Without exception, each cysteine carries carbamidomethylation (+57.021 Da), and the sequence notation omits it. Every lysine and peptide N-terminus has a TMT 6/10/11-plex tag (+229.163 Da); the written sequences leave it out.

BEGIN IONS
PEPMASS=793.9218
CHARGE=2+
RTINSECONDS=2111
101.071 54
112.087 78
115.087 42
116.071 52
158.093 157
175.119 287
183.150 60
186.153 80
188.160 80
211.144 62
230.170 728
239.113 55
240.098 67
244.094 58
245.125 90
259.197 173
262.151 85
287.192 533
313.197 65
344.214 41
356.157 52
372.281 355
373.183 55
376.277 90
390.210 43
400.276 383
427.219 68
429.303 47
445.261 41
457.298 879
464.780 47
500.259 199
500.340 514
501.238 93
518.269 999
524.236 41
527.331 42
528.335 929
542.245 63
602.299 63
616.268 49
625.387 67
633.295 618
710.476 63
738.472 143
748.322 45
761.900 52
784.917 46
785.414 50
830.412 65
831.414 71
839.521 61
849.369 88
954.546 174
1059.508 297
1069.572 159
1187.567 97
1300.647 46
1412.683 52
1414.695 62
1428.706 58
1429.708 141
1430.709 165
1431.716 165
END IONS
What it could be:
  GLGAPLTDDQQSR (prob. 0.99)
Formula: C63[13C]4H112N19[15N]O24 | Error: +1.7 ppm | Intensity explained: 84% | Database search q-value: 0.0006 | Order not shown by the fragments: none
Peak annotations:
175.119	y1 +R
262.151	y2 +S
390.210	y3 +Q
518.269	y4 +Q
633.295	y5 +D
748.322	y6 +D
849.369	y7 +T
1059.508	y9 +PL
1187.567	y11 +GA
1300.647	y12 +L
287.192	b1 +G
400.276	b2 +L
457.298	b3 +G
528.335	b4 +A
625.387	b5 +P
738.472	b6 +L
839.521	b7 +T
954.546	b8 +D
1069.572	b9 +D
158.093	y1-17
245.125	y2-17
373.183	y3-17
500.259	y4-18
501.238	y4-17
616.268	y5-17
259.197	a1
372.281	a2
429.303	a3
500.340	a4
710.476	a6
784.917	precursor-18^2+
785.414	precursor-17^2+
183.150	int(PL-28)
211.144	int(PL)
244.094	int(DQ)
427.219	int(PLTD)
542.245	int(PLTDD)
101.071	imm(Q)
112.087	imm(R-17)
230.170	whole tag

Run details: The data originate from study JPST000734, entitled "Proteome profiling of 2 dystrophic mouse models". Taxonomy: Mus musculus. Experimental condition: strain: C57BL/6 background; material: tibialis anterior muscle; health: mixed: healthy and Duchenne muscular dystrophy models; multiplexed genotypes: wild type, mdx, mdx52 (3 mice each); fraction: IEF fraction 24. The peptides come from proteins digested with trypsin. Mass spectrometer Q Exactive, fragmentation HCD.